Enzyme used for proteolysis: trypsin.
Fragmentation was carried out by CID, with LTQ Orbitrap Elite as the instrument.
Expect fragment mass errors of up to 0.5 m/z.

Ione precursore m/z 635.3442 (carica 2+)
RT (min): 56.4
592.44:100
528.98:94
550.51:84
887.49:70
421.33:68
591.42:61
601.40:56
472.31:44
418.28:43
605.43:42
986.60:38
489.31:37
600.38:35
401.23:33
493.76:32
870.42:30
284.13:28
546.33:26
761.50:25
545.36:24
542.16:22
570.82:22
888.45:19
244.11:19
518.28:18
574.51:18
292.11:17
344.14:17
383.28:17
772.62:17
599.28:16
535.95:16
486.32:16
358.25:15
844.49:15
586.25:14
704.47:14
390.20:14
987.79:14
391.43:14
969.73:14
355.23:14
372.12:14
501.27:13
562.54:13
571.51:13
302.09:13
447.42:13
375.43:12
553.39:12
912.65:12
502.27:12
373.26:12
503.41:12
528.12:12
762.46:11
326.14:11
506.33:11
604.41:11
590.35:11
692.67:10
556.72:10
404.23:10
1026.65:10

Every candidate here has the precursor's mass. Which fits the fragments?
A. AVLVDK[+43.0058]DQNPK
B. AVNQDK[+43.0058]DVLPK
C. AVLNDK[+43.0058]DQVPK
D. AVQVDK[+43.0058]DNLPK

A, sequence AVLVDK[+43.0058]DQNPK.

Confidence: high
Assignments: y(2) (244.11) | b(3) (284.13) | y(3) (358.25) | b(4) (383.28) | y(4) (486.32) | y(8)++ (493.76) | y(9)++ (550.51) | y(5) (601.40) | y(6) (772.62) | y(7)-NH3 (870.42) | y(7) (887.49) | y(7) 13C (888.45) | b(8) (912.65) | y(8) (986.60) | y(8) 13C (987.79) | b(9) (1026.65)